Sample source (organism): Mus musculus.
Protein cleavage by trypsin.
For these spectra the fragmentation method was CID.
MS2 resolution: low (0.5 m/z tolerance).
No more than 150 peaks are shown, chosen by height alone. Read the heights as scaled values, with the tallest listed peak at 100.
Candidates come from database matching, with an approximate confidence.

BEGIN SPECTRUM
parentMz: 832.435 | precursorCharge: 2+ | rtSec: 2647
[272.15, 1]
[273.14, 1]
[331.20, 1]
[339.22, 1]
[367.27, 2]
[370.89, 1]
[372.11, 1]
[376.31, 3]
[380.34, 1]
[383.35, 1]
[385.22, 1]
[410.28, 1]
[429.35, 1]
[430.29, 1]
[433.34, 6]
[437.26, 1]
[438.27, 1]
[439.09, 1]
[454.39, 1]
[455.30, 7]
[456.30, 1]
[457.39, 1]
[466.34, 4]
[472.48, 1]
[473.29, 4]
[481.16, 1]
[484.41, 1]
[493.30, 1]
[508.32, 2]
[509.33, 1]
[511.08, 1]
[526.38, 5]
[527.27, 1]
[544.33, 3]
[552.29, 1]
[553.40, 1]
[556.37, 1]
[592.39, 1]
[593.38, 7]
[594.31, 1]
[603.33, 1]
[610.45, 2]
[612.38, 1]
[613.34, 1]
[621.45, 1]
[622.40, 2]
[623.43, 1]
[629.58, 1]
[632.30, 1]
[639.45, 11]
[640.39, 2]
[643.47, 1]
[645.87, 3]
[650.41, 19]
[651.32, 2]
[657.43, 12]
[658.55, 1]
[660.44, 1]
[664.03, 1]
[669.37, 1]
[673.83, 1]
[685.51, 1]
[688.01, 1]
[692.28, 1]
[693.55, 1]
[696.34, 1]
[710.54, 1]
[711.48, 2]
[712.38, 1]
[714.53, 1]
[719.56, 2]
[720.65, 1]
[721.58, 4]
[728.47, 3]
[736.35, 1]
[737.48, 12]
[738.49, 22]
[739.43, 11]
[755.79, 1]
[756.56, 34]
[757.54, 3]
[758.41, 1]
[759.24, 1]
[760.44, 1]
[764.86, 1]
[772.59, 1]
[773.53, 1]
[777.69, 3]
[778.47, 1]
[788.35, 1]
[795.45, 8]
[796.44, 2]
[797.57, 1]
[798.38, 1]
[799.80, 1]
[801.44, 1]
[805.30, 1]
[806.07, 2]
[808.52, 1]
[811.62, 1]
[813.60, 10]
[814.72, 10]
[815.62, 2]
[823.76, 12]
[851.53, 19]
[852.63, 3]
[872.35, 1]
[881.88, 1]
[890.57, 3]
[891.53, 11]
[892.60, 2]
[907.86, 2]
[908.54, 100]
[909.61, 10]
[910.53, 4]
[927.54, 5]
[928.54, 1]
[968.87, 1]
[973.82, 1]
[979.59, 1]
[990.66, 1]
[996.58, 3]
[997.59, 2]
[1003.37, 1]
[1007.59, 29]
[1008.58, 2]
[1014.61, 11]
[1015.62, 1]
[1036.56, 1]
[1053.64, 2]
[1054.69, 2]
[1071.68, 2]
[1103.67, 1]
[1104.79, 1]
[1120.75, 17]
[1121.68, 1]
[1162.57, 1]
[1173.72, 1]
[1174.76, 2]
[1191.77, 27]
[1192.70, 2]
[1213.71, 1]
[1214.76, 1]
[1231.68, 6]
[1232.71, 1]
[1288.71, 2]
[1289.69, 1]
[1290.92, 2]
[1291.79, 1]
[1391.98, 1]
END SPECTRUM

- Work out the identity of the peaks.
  [(376.31, "y1"), (433.34, "y2"), (593.38, "y3"), (650.41, "y4"), (737.48, "y5"), (851.53, "y6"), (908.54, "y7"), (1007.59, "y8"), (1120.75, "y9"), (1191.77, "y10"), (1290.92, "y11"), (645.87, "y11++"), (473.29, "b5"), (544.33, "b6"), (657.43, "b7"), (756.56, "b8"), (813.60, "b9"), (927.54, "b10"), (1014.61, "b11"), (1071.68, "b12"), (1231.68, "b13"), (1288.71, "b14"), (890.57, "y7-H2O"), (891.53, "y7-NH3"), (455.30, "b5-H2O"), (526.38, "b6-H2O"), (639.45, "b7-H2O"), (738.49, "b8-H2O"), (795.45, "b9-H2O"), (996.58, "b11-H2O"), (728.47, "a8"), (823.76, "parent-H2O++"), (527.27, "b6-H2O isotope"), (594.31, "y3 isotope"), (651.32, "y4 isotope"), (658.55, "b7 isotope"), (739.43, "b8-H2O isotope"), (757.54, "b8 isotope"), (852.63, "y6 isotope"), (892.60, "y7-NH3 isotope"), (928.54, "b10 isotope"), (1008.58, "y8 isotope"), (1015.62, "b11 isotope"), (1121.68, "y9 isotope"), (1192.70, "y10 isotope"), (1232.71, "b13 isotope"), (1289.69, "b14 isotope"), (1291.79, "y11 isotope")]

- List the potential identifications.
  SGQTVALVGNSGC[+57.0215]GK[+229.1629] (prob. 99%)

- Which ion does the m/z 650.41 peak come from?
  The signal at m/z 650.41 corresponds to y4, namely the last 4 residues (GCGK), charge 1+.

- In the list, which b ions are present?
  b5, b6, b7, b8, b9, b10, b11, b12, b13 and b14.

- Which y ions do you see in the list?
  y1, y2, y3, y4, y5, y6, y7, y8, y9, y10 and y11.